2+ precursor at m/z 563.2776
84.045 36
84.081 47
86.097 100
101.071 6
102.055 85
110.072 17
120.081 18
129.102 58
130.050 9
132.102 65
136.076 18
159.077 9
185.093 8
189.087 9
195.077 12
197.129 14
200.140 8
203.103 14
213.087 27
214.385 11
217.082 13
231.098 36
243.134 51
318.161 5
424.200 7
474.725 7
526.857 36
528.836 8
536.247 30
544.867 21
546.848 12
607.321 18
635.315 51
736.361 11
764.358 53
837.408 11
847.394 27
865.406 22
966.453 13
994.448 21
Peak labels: 132.102 is y1, 536.247 is b4, 635.315 is b5, 318.161 is b5^2, 764.358 is b6, 865.406 is b7, 994.448 is b8, 243.134 is y2-H2O, 847.394 is b7-H2O, 424.200 is b7-H2O^2, 607.321 is a5, 736.361 is a6, 837.408 is a7, 966.453 is a8, 189.087 is int. ES-CO, 203.103 is int. ET-CO, 213.087 is int. ET-H2O, 217.082 is int. ES, 231.098 is int. ET, 84.045 is immonium E-H2O, 86.097 is immonium L/I, 102.055 is immonium E, 136.076 is immonium Y
Match: RESYVETEL
ID confidence: 0.99
Not ruled out: none
Precursor error: +5.0 ppm | Explained intensity: 71% | Bond coverage: 5 of 8 | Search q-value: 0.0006 | Source protein: Clathrin heavy chain 1 (CLTC, Q00610) | Location: 1165-1173

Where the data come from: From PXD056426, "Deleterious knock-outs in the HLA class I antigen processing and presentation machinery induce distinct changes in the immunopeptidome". Origin (species): Homo sapiens. Recorded for this sample: strain: HAP1; material: cultured cells; extract: HLA class I immunopeptides (W6/32 immunoprecipitation). Protease digestion: not performed. Acquisition: HCD on Q Exactive HF.